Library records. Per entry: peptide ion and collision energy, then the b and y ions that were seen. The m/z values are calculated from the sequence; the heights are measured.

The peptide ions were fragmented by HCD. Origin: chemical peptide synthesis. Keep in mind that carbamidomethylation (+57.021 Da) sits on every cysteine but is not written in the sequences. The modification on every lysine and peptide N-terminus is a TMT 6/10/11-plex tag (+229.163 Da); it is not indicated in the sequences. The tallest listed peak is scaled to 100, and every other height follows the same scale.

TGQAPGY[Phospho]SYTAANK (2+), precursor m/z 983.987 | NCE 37
331.218 25 b1+
376.276 38 y1+
388.239 23 b2+
490.319 34 y2+
516.298 100 b3+
561.356 31 y3+
587.335 76 b4+
632.393 23 y4+
684.388 2 b5+
690.824 3 y10++
733.441 15 y5+
741.409 5 b6+
896.504 6 y6+
983.536 8 y7+
1071.471 2 b8+
1226.566 2 y8+
1234.534 1 b9+
1335.582 1 b10+
1380.640 13 y10+
1406.619 1 b11+
1451.677 2 y11+
1477.656 1 b12+
1591.699 1 b13+

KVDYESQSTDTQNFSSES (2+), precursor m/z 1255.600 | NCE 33
235.092 3 y2+
322.124 5 y3+
409.157 5 y4+
556.225 5 y5+
587.428 25 b1+
670.268 4 y6+
686.497 14 b2+
748.904 10 b9++
798.326 3 y7+
801.523 75 b3+
806.417 98 b10++
856.941 35 b11++
920.970 63 b12++
964.587 11 b4+
977.992 100 b13++
1051.526 45 b14++
1093.629 32 b5+
1095.042 22 b15++
1138.558 4 b16++
1180.661 12 b6+
1203.079 10 b17++
1308.720 26 b7+
1395.752 12 b8+
1496.800 7 b9+
1611.827 11 b10+
1712.874 3 b11+

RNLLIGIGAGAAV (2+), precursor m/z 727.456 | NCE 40
118.086 10 y1+
189.123 22 y2+
386.271 6 b1+
448.798 38 b6++
500.314 4 b2+
505.340 19 b7++
533.850 82 b8++
569.369 40 b9++
597.880 100 b10++
613.398 5 b3+
633.398 23 b11++
668.917 3 b12++
726.482 16 b4+
839.566 8 b5+
896.588 24 b6+
1009.672 4 b7+
1066.693 9 b8+
1194.752 8 b10+

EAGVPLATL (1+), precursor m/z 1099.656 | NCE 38
233.150 3 y2+
304.187 1 y3+
359.213 25 b1+
430.250 21 b2+
487.271 100 b3+
514.324 3 y5+
586.340 42 b4+
683.393 4 b5+
796.477 3 b6+

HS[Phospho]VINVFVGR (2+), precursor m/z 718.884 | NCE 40
175.119 100 y1+
232.140 28 y2+
331.209 24 y3+
367.229 59 b1+
430.715 29 b5++
478.277 24 y4+
480.249 9 b6++
577.346 15 y5+
691.389 28 y6+
804.473 33 y7+
903.541 38 y8+